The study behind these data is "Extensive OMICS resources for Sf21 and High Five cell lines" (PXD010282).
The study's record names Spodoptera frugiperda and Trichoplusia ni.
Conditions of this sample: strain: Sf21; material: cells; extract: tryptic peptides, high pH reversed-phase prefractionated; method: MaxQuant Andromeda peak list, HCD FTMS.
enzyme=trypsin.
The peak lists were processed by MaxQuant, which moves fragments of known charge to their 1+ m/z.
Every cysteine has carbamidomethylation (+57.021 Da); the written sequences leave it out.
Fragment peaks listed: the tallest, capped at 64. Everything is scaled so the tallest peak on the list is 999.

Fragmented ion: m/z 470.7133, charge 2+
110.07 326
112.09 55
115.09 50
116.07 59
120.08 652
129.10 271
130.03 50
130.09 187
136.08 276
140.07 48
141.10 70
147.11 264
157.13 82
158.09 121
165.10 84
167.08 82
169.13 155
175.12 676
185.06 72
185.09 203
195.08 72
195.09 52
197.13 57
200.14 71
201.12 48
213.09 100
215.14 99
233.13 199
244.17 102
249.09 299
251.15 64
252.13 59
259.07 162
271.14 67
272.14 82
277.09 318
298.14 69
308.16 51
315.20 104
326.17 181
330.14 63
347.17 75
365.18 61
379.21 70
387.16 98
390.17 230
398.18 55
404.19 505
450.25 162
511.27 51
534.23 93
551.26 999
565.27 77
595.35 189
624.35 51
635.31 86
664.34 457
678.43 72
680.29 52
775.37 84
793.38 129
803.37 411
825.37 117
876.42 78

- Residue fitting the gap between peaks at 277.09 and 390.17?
  That is a gap of 113.08, so it matches leucine or isoleucine (L/I) (residue mass 113.08).

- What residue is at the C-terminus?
  Arginine [R].

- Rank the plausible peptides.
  {"M[Oxidation]EIFGGDR": "very high, 99%"}

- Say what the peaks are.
  imm. R-NH3 at 112.09, imm. F at 120.08, y1-NH3 at 158.09, y1 at 175.12, b2-CH4SO at 213.09, a2 at 249.09, b2-H2O at 259.07, b2 at 277.09, b3-CH4SO at 326.17, y3-NH3 at 330.14, y3 at 347.17, y4-NH3 at 387.16, b3 at 390.17, y4 at 404.19, y5-NH3 at 534.23, y5 at 551.26, y6 at 664.34, y7-H2O at 775.37, y7 at 793.38

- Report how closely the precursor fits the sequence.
  The error is 0.0 ppm, given a calculated m/z of 470.7133.

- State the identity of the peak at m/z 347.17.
  The ion observed at m/z 347.17 is y3. It represents the last 3 residues (GDR), charge 1+.

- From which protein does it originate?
  NADH dehydrogenase [ubiquinone] 1 beta subcomplex subunit 8, mitochondrial (LOC118262902, A0A2H1W0K5, Spodoptera frugiperda), residues 108 to 115 (shared; other genes: 1).